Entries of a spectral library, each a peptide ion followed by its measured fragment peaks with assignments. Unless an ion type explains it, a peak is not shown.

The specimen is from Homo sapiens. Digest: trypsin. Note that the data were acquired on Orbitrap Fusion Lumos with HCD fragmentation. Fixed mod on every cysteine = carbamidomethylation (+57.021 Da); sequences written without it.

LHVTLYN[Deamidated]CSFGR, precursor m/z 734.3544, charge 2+
136.076	12	immonium Y
175.119	20	y1+
209.140	11	int. HV-CO
223.155	18	a2+
237.134	13	int. HV
251.150	100	b2+
350.219	40	b3+
433.255	8	b4-H2O+
451.268	8	b4+
626.273	22	y5+
677.815	11	y11++
741.305	9	y6+
904.363	32	y7+
1017.447	24	y8+
1089.514	18	b9+
1118.492	85	y9+
1217.558	80	y10+
Confidence in the match: 99%